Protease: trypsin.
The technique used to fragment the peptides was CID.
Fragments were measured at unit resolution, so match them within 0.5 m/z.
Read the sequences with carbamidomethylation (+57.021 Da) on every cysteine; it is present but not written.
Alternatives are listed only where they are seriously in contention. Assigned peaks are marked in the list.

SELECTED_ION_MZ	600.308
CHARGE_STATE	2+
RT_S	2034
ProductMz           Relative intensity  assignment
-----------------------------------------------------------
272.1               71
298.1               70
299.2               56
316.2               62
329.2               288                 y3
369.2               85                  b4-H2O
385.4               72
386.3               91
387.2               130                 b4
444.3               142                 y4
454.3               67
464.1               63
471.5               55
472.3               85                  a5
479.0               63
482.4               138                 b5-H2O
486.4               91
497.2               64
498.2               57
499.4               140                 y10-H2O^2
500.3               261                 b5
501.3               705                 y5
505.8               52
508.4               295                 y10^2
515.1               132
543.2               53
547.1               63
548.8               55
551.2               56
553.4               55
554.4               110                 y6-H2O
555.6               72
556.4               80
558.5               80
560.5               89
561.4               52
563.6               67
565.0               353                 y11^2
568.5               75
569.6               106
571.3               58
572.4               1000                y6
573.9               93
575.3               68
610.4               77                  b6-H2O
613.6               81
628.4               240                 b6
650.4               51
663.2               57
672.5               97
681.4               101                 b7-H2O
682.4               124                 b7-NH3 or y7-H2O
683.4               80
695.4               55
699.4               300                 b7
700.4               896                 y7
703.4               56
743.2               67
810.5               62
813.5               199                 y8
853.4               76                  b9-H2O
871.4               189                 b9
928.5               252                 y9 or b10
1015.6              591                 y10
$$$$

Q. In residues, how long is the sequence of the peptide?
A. It has 12 residues.

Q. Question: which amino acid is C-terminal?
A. Residue: arginine (R).

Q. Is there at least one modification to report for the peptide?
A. Modifications to report: none.

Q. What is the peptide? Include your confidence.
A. ALSDLQAGDGPR
Conf.: very high, 99%

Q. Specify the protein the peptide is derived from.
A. Delphilin (Grid2ip, Q0QWG9, Mus musculus), residues 1182 to 1193; it is shared, with other genes numbering 1.

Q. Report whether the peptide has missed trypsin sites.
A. Count: 0.